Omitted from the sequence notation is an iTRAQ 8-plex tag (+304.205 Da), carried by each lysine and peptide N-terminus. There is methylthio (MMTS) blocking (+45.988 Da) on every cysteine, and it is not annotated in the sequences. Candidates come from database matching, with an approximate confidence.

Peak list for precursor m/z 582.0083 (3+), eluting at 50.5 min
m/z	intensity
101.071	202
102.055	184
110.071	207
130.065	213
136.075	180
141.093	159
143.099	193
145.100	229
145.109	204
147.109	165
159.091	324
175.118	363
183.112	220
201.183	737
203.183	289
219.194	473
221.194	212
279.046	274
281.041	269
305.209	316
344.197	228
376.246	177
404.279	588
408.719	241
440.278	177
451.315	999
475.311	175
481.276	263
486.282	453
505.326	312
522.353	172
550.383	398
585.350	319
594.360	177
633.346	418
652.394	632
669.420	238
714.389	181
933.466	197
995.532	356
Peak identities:
451.315  y1
550.383  y2
404.279  b1
505.326  b2
652.394  b3
995.532  b6
101.071  Q immonium
305.209  whole tag
Proposed peptide: VTFLDDAQVK
Confidence in the match: very high
Modifications: only the fixed ones | Elemental formula: C65[13C]14H130N18[15N]2O23 | Precursor error: +0.1 ppm

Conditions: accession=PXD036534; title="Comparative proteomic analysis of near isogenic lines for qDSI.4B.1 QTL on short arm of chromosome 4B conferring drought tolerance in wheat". Organism: Triticum aestivum. Near-isogenic wheat lines differing at the drought tolerance QTL qDSI.4B.1 on chromosome 4BS (tolerant versus susceptible isolines) were grown under well-watered or drought stress conditions, and flag leaves were sampled 7 days after anthesis. Leaf proteomes were compared by iTRAQ 8-plex labelling to find proteins behind the tolerance, with three biological replicates. Flag leaf protein extracted in SDS buffer, chloroform/methanol precipitated, trypsin digested, reduced/alkylated (TCEP/MMTS), iTRAQ 8-plex labelled and pooled; high-pH C18 fractionation into 12 fractions; nanoLC C18 on Q Exactive HF, data-dependent MS/MS. Sample details: strain: near-isogenic line pair qDSI.4B.1-8; material: flag leaf; time: 7 days after anthesis; fraction: 8. Protease used: trypsin. Instrument for these spectra: Q Exactive HF.